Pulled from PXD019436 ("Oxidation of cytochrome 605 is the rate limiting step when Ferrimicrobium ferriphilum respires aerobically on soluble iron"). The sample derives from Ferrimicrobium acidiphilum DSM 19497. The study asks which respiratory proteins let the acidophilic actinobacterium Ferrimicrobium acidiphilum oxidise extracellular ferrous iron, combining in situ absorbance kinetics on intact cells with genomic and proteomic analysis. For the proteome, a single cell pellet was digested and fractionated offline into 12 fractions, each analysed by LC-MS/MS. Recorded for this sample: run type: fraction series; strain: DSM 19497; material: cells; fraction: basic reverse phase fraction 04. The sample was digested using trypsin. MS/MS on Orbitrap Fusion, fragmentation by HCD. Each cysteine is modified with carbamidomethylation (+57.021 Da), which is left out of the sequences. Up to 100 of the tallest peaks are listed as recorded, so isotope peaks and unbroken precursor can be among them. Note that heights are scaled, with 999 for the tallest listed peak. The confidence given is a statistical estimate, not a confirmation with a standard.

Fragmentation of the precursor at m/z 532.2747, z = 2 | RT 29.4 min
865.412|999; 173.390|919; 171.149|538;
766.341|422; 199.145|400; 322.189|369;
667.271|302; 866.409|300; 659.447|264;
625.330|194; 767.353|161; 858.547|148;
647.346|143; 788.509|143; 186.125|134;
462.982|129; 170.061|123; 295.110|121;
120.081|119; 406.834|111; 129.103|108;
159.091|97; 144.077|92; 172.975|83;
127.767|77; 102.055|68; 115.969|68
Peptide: VVVVDDDFR, 0.99
PTMs: none
Molecular formula: C47H74N12O16
Calculated monoisotopic mass: 1062.5346 Da
Precursor error: +0.3 ppm
Intensity explained: 52%
Species: Ferrimicrobium acidiphilum
Peaks accounted for:
120.081 → imm. F
171.149 → a2
199.145 → b2
322.189 → y2
667.271 → y5
766.341 → y6
865.412 → y7
866.409 → y7+i